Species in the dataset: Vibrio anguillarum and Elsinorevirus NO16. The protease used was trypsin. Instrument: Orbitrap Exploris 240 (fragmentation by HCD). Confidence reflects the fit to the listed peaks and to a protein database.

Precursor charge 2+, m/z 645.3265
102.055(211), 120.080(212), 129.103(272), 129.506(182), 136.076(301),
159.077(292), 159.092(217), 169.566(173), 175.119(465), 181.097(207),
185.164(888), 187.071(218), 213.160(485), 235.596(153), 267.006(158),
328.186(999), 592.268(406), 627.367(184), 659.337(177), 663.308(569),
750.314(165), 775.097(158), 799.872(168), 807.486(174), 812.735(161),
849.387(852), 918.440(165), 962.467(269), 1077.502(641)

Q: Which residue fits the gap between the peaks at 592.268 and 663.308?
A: With a residue mass of 71.037, alanine (A) matches the gap of 71.040.

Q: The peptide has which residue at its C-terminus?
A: R = arginine.

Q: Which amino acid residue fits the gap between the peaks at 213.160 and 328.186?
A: The residue matching the gap of 115.026 is aspartate (D), residue mass 115.027.

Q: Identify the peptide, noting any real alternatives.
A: VIDIWASTNDR
ID confidence: firm
Not ruled out: nothing close

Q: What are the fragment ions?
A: [(159.077, "int AS"), (159.092, "imm. W"), (175.119, "y1"), (185.164, "a2"), (213.160, "b2"), (328.186, "b3"), (592.268, "y5"), (663.308, "y6"), (849.387, "y7"), (962.467, "y8"), (1077.502, "y9")]

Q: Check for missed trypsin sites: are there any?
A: Count: 0.

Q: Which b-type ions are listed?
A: b2 and b3.

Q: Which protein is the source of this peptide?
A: DNA-directed RNA polymerase subunit beta' (rpoC, A0A191W0Z3, Vibrio anguillarum), residues 682 to 692.

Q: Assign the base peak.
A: What appears at m/z 328.186 is b3, namely the first 3 residues (VID), charge 1+.